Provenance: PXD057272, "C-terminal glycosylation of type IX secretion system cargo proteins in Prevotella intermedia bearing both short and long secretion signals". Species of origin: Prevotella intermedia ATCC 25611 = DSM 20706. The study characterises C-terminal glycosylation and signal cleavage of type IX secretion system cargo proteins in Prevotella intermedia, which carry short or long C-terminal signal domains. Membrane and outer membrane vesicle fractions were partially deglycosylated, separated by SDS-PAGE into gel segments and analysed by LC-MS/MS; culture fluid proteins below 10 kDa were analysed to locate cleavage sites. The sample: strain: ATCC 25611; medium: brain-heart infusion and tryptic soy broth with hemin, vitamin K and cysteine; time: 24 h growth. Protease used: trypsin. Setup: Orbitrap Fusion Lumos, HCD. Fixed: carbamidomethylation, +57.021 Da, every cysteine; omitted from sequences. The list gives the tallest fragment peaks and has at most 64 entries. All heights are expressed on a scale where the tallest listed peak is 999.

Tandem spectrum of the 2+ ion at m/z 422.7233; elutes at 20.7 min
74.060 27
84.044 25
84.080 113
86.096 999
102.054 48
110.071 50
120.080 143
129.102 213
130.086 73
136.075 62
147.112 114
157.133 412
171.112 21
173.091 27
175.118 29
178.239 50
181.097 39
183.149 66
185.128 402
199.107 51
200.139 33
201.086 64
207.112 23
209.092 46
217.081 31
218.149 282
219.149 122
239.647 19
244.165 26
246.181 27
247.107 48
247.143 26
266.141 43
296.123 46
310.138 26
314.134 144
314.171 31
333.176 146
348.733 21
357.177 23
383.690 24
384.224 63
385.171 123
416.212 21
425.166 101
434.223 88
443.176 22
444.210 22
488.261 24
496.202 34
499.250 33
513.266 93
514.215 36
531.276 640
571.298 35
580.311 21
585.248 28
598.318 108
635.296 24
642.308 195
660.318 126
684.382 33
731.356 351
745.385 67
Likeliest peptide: IAQ[Deamidated]PTDAK
Match probability: 99%
Monoisotopic mass: 843.4338 Da
Cleavages seen: 7 of 7
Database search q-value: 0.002
Observed mass: 843.432 Da
Order not fixed by the main ion series: none
Peak identities:
immonium T	74.060
immonium K-17	84.080
immonium L/I	86.096
y1-18	129.102
y1-17	130.086
y1	147.112
a2	157.133
PT-28 internal	171.112
AQ[Deamidated]-28 internal	173.091
PT-18 internal	181.097
b2	185.128
PT internal	199.107
y2-18	200.139
AQ[Deamidated] internal	201.086
TD internal	217.081
y2	218.149
y5^2	266.141
PTD-18 internal	296.123
PTD internal	314.134
b3	314.171
y3	333.176
y7-18^2	357.177
PTDA internal	385.171
y4-18	416.212
y4	434.223
Q[Deamidated]PTD internal	443.176
y5-18	513.266
y5	531.276
y6-18	642.308
y6	660.318
y7	731.356